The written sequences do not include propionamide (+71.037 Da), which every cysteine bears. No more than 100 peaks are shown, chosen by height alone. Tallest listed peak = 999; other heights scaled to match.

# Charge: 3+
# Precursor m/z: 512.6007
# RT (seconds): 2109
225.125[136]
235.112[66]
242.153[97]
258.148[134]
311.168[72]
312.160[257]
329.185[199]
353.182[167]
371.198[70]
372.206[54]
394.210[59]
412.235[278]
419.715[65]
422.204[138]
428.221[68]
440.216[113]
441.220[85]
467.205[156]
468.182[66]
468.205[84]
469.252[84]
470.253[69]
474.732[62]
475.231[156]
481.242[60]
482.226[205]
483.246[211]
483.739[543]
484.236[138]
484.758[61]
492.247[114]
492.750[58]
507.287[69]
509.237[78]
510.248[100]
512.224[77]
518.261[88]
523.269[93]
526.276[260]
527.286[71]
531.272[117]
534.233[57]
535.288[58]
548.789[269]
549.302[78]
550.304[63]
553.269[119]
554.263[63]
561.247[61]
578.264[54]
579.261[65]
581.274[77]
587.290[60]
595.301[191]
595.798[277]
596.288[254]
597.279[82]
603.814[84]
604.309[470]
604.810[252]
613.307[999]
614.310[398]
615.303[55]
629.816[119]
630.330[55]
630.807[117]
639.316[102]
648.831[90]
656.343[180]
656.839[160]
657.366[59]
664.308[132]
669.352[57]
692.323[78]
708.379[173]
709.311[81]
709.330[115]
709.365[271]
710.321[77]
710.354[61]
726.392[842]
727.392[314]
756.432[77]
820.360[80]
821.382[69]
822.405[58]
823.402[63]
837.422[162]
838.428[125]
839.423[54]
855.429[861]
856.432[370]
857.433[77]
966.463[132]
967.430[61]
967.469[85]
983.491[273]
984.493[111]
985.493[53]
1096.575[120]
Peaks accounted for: 412.235 y3; 526.276 y4; 613.307 y5; 726.392 y6; 855.429 y7; 428.221 y7(2+); 983.491 y8; 492.247 y8(2+); 1096.575 y9; 548.789 y9(2+); 656.343 y11(2+); 225.125 b2; 312.160 b3; 440.216 b4; 258.148 y2-17; 595.301 y5-18; 596.288 y5-17; 708.379 y6-18; 709.365 y6-17; 837.422 y7-18; 419.715 y7-17(2+); 966.463 y8-17; 483.246 y8-18(2+); 483.739 y8-17(2+); 603.814 y10-18(2+); 604.309 y10-17(2+); 422.204 b4-18; 535.288 b5-18; 242.153 QL internal; 329.185 LSQ internal; 467.205 SNHQ internal; 468.205 SNHQ internal isotope; 492.750 y8(2+) isotope; 604.810 y10-17(2+) isotope; 614.310 y5 isotope; 656.839 y11(2+) isotope; 727.392 y6 isotope; 838.428 y7-18 isotope; 856.432 y7 isotope; 857.433 y7 2nd isotope; 967.469 y8-17 isotope; 984.493 y8 isotope; 985.493 y8 2nd isotope
Call: [Glu->pyro-Glu]-ELSQLQELSNHQK 0.75
Measured neutral mass: 1534.780 Da

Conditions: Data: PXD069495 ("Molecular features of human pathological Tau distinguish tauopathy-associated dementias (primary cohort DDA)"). The analysed material came from Homo sapiens. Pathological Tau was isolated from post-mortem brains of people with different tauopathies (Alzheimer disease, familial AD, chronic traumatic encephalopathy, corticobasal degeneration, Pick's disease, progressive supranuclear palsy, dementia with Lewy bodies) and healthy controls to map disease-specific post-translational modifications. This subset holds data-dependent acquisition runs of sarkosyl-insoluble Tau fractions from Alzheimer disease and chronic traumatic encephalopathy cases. Conditions of this sample: material: cerebral cortex; clinical group: Alzheimer disease; extract: sarkosyl-insoluble fraction. Proteins were proteolysed with trypsin. Acquisition was done on timsTOF Pro.